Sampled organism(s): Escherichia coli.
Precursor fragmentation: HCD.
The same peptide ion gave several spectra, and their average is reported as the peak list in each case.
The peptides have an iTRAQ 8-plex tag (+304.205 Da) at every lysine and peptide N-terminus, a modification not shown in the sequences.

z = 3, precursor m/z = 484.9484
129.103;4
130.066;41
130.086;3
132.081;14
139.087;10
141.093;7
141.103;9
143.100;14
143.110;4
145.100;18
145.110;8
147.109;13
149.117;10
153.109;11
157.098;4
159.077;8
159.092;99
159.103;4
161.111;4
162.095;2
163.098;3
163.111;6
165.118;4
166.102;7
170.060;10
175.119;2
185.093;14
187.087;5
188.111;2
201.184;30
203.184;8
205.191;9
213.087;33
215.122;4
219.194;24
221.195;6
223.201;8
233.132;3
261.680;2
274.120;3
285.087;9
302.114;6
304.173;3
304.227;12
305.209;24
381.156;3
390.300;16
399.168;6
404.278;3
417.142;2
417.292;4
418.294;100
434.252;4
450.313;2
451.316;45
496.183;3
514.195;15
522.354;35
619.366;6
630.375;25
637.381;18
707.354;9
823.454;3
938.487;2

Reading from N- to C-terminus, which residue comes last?
K = lysine.

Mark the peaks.
| m/z | ion |
|---|---|
| 159.092 | immonium W |
| 185.093 | int. PD-CO |
| 213.087 | int. PD |
| 261.680 | y2++ |
| 274.120 | int. DW-CO |
| 302.114 | int. DW |
| 305.209 | tag ion |
| 390.300 | a1 |
| 399.168 | int. PDW |
| 417.142 | int. DWD |
| 418.294 | b1 |
| 451.316 | y1 |
| 514.195 | int. PDWD |
| 522.354 | y2 |
| 619.366 | y3-H2O |
| 630.375 | b3 |
| 637.381 | y3 |
| 823.454 | y4 |
| 938.487 | y5 |

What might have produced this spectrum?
{"LPDWDAK": 0.99}

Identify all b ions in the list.
b1 and b3.

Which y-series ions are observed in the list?
y1, y2, y3, y4 and y5.